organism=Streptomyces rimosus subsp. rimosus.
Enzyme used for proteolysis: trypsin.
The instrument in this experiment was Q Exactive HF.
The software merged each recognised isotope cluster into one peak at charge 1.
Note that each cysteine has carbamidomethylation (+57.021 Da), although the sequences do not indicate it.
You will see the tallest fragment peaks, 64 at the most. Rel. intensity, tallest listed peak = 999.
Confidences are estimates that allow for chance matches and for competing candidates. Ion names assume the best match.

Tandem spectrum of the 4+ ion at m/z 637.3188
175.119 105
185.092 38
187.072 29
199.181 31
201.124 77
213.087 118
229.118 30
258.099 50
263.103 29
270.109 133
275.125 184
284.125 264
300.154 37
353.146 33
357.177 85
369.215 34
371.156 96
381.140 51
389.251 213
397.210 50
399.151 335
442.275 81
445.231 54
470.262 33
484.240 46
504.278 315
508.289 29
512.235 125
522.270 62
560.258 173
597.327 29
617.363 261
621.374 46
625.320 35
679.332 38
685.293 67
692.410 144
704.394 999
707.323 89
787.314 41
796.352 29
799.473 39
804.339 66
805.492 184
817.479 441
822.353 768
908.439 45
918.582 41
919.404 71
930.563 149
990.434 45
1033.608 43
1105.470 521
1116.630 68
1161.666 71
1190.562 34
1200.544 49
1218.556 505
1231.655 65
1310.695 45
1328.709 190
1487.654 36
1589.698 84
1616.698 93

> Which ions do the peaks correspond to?
y1 at 175.119 | DP-CO internal at 185.092 | AD internal at 187.072 | LS internal at 201.124 | DP internal at 213.087 | ID internal at 229.118 | DF internal at 263.103 | PDG internal at 270.109 | b2 at 275.125 | DPA internal at 284.125 | ADL internal at 300.154 | y3 at 389.251 | PADL internal at 397.210 | DPAD internal at 399.151 | b4 at 445.231 | y4 at 504.278 | PDGEL internal at 512.235 | b5 at 560.258 | y5 at 617.363 | PDGELL internal at 625.320 | a6 at 679.332 | y6 at 704.394 | b6 at 707.323 | y7-H2O at 799.473 | b7-H2O at 804.339 | y7 at 817.479 | b7 at 822.353 | b8 at 919.404 | y8 at 930.563 | b10 at 1105.470 | y10 at 1116.630 | a11 at 1190.562 | b11-H2O at 1200.544 | b11 at 1218.556 | y11 at 1231.655 | y12-H2O at 1310.695 | y12 at 1328.709 | b14 at 1487.654 | b15 at 1616.698

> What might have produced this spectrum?
HHGIDFDPADLPDGELLSLDTLR
Assignment confidence: firm